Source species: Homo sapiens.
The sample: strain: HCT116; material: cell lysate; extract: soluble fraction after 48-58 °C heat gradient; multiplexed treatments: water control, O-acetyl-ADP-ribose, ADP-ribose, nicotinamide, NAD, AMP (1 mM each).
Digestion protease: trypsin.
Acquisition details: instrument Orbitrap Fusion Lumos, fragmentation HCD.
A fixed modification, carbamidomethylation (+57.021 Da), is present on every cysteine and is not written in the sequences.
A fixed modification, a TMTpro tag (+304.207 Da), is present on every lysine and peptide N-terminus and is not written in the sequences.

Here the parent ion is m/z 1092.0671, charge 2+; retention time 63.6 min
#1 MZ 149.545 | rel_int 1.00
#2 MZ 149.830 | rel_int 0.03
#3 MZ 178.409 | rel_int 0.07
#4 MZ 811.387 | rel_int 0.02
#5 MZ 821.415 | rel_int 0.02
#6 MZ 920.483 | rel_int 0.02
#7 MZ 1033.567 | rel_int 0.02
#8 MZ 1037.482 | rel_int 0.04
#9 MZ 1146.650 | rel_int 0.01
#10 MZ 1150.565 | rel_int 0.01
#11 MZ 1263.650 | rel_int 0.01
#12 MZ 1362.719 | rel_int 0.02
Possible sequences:
1. CQLDVLLPEPNCPAPR: 0.90
Calculated monoisotopic mass: 2182.1199 Da
Mass error: -0.1 ppm
Cleavages seen: 5 of 15
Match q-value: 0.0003
Precursor neutral mass: 2182.120 Da
Residues whose order the peaks leave open: C1-D4, P8-E9, P10-R16
Explained peaks:
811.39: y7
821.42: b4
920.48: b5
1033.57: b6
1037.48: y9
1146.65: b7
1150.57: y10
1263.65: y11
1362.72: y12